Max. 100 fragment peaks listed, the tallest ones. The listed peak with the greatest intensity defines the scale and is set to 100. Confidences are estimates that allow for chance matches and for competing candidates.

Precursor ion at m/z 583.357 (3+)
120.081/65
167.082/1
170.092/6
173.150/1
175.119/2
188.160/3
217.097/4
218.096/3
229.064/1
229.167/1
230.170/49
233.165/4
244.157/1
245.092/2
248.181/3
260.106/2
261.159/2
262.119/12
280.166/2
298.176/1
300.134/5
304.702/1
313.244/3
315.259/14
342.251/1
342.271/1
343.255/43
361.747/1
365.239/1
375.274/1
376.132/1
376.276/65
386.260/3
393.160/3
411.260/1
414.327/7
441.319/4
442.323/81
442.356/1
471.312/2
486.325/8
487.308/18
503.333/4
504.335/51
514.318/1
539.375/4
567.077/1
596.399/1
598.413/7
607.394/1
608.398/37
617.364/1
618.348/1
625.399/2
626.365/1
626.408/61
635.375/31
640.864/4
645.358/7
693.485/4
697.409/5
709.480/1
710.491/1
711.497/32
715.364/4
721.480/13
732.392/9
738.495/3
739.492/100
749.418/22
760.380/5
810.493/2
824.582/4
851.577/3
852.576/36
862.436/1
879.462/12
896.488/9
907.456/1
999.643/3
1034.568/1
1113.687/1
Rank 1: [+229.1629]-IVPSLLFNMQK[+229.1629], probability 99%
Molecular formula: C76[13C]8H140N16[15N]2O19S
Calculated mass: 1747.0472 Da
Matched intensity: 89%
Cleavages seen: 10 of 10
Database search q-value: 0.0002
Taxon: Homo sapiens
Residues whose order the peaks leave open: none
Peak identities:
120.081  imm. F
230.170  intact tag
233.165  internal LF-CO
244.157  y2-NH3 2+
260.106  internal MQ
261.159  internal LF
262.119  internal FN
280.166  internal PSL-H2O
298.176  internal PSL
315.259  a1
343.255  b1
376.276  y1
393.160  internal FNM
411.260  internal PSLL
414.327  a2
442.323  b2
486.325  y2-H2O
487.308  y2-NH3
504.335  y2
539.375  b3
598.413  a4
608.398  b4-H2O
617.364  y3-H2O
618.348  y3-NH3
626.408  b4
635.375  y3
645.358  y9-NH3 2+
711.497  a5
721.480  b5-H2O
732.392  y4-NH3
739.492  b5
749.418  y4
824.582  a6
852.576  b6
879.462  y5-NH3
896.488  y5
999.643  b7
1113.687  b8

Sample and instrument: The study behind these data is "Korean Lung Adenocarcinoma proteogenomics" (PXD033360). The sample was taken from Homo sapiens. Sample details: material: lung tissue; clinical group: never-smoker lung adenocarcinoma without EGFR or ALK alteration; extract: tryptic peptides, high-pH reversed-phase fraction, global proteome; fraction: 13. Proteolytic enzyme: trypsin. Acquired on Q Exactive with HCD.